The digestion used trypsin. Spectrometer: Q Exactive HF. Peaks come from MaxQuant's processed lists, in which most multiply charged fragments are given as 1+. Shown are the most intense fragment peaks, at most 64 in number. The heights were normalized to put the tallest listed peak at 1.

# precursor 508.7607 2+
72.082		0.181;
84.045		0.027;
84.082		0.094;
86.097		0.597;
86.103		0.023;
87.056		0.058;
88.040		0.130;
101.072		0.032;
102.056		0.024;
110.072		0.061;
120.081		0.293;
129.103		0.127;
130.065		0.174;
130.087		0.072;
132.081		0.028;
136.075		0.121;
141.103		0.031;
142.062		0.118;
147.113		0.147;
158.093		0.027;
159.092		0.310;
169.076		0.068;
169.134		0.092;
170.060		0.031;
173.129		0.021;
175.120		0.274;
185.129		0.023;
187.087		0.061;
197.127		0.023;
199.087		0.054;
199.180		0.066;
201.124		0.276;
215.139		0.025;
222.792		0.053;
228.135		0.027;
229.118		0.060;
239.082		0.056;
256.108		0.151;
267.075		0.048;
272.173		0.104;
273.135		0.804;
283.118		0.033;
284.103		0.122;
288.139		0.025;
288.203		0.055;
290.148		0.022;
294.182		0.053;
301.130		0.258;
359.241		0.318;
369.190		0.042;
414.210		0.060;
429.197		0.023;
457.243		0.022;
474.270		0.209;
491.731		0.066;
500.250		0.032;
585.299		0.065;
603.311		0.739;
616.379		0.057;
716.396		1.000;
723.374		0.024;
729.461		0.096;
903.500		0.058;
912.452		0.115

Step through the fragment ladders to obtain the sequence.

Precursor (2+) at m/z 508.7607: neutral mass 1015.507 Da.

y series read C-terminus first; origin at water plus a proton (19.018):
y1 175.120: +156.102 = R
y2 288.203: +113.083 = L/I
y3 359.241: +71.038 = A
y4 474.270: +115.029 = D
y5 603.311: +129.041 = E
y6 716.396: +113.085 = L/I
Subtract the last y ion from the whole peptide (MH+): 300.12 = perhaps H + Y, or N + W (order unknown)

The b ions, taken from the N-terminus, build up from a proton (1.007):
b2 301.130: +300.123 = perhaps H + Y, or N + W (order unknown)
b3 414.210: +113.080 = L/I

These steps get as far as <300.123>LEDALR, leaving the gaps open. I and L are not distinguished.

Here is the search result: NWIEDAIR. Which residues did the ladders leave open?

The gap of 300.123 is NW, calculated 300.122.
Whole peptide: calculated 1015.509 Da, measured 1015.507.

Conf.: 99%
Peak identities: 84.045 = immonium E-18, 86.097 = immonium L/I, 87.056 = a1, 88.040 = immonium D, 102.056 = immonium E, 158.093 = y1-17, 159.092 = immonium W, 175.120 = y1, 185.129 = AI internal, 273.135 = a2, 283.118 = b2-18, 284.103 = b2-17, 288.203 = y2, 301.130 = b2, 359.241 = y3, 414.210 = b3, 429.197 = IEDA internal, 457.243 = y4-17, 474.270 = y4, 500.250 = precursor-17^2, 585.299 = y5-18, 603.311 = y5, 716.396 = y6